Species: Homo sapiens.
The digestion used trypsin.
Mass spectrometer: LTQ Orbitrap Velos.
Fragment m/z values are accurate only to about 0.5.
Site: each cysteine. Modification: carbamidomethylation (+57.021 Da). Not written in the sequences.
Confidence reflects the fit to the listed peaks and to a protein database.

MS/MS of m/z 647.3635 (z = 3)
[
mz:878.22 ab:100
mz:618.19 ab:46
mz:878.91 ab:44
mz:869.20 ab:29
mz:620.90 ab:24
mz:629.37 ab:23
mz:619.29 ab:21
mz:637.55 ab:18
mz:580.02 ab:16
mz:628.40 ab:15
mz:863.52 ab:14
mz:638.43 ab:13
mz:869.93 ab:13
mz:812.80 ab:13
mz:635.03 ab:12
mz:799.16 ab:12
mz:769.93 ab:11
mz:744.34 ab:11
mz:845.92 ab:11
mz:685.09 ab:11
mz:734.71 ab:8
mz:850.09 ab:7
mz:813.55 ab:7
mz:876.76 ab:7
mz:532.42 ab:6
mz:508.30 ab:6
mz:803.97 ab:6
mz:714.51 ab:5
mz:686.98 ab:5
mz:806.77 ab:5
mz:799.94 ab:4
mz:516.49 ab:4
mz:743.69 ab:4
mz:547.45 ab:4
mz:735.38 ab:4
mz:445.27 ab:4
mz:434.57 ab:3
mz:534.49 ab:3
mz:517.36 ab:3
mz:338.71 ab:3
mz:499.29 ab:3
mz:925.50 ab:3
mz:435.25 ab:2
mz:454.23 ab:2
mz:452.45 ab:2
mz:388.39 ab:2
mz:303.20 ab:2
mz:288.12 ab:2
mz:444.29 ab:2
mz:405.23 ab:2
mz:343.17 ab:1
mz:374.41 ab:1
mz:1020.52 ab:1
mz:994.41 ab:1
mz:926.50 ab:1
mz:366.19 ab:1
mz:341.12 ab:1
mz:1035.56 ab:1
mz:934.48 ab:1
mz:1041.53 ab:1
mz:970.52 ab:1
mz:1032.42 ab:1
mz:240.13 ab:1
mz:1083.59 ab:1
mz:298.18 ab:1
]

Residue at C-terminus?
Lysine, K.

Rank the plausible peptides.
1) ALGTEVIQLFPEK[+4.0251]GNMGK[+4.0251]: 0.99

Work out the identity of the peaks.
508.30	y9++
850.09	y15++
878.22	y16++
925.50	b9
744.34	b14++
499.29	y9-H2O++
869.93	y16-NH3++ or y16-H2O++
926.50	b9 isotope

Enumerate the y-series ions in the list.
y9, y15 and y16.

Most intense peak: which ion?
The annotation at m/z 878.22 is y16++, which stands for the last 16 residues (GTEVIQLFPEKGNMGK), charge 2+.